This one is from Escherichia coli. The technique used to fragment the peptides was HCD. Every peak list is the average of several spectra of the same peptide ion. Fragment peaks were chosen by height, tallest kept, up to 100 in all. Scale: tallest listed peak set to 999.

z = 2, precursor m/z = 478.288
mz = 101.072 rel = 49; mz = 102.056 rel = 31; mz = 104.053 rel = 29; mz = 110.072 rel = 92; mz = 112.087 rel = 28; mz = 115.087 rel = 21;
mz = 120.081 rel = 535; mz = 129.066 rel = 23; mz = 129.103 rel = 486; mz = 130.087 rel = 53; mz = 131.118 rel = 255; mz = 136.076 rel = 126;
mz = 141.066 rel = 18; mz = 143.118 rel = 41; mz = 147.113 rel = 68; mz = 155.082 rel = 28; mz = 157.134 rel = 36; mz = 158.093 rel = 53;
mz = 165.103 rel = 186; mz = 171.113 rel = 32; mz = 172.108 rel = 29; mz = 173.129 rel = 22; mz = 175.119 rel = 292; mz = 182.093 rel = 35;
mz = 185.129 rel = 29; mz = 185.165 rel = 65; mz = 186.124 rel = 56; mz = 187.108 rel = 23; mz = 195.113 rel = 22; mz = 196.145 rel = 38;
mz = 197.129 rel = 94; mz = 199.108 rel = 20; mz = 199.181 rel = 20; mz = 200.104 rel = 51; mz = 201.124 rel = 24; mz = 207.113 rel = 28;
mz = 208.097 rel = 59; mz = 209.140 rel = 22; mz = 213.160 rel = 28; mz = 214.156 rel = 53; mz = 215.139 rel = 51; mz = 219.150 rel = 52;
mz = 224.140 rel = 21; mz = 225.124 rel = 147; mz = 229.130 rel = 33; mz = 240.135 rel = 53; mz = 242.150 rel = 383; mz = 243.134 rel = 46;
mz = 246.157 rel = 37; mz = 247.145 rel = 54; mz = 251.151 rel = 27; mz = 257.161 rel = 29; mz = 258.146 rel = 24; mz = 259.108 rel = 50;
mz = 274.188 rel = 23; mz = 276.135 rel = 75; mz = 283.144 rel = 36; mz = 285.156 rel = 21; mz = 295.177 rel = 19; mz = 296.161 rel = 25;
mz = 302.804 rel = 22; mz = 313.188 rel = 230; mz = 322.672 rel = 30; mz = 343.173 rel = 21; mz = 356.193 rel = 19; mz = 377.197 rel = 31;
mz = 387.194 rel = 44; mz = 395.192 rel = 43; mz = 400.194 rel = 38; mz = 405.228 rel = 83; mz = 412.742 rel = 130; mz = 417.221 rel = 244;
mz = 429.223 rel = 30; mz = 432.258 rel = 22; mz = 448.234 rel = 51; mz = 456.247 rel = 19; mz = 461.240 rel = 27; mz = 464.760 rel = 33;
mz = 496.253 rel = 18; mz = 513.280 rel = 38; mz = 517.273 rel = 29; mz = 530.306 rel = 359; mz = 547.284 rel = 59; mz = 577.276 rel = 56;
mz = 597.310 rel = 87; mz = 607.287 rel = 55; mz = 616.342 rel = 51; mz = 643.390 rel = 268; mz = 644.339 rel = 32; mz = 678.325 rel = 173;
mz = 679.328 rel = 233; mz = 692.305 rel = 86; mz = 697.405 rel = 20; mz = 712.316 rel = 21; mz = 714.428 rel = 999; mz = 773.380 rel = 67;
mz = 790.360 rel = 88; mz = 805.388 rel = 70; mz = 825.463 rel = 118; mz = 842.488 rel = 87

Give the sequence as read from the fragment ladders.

For precursor m/z 478.288 and charge 2+: neutral mass 954.561 Da.

The y series goes from the C-terminus, and its starting value is water plus a proton (19.018):
y1 175.119: +156.101 = R
y2 246.157: +71.038 = A
y4 417.221: +171.064 = a mass that would fit G + N
y5 530.306: +113.085 = L/I
y6 643.390: +113.084 = L/I
y7 714.428: +71.038 = A
y8 842.488: +128.060 = Q
Gap between the last y ion and the whole peptide (MH+): 113.08 = L/I

Stepping through the b ions from the N-terminus, beginning from a proton (1.007):
b2 242.150: +241.143 = a mass that would fit L/I + Q
b3 313.188: +71.038 = A

These singly charged ions give only part of the sequence: LQALL[171.064]AR. I and L are not distinguished.

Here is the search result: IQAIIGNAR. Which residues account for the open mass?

171.064 Da is GN, whose residues add up to 171.064.
The whole peptide comes to 954.561 Da, against 954.561 measured.

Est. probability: 99%
Ions assigned: 714.428 y7, 242.150 b2, 530.306 y5, 175.119 y1, 643.390 y6, 417.221 y4, 313.188 b3, 225.124 b2-NH3, 825.463 y8-NH3, 842.488 y8, 158.093 y1-NH3, 214.156 a2, 200.104 internal QA, 101.072 Q immonium, 143.118 internal IG-CO, 400.194 y4-NH3, 513.280 y5-NH3, 246.157 y2, 157.134 internal AI-CO, 229.130 y2-NH3, 171.113 internal IG, 185.129 internal AI, 172.108 internal QA-CO, 112.087 R-NH3 immonium, 296.161 b3-NH3, 224.140 b2-H2O, 285.156 internal IGN, 343.173 y3-NH3, 697.405 y7-NH3, 295.177 b3-H2O, 356.193 internal IGNA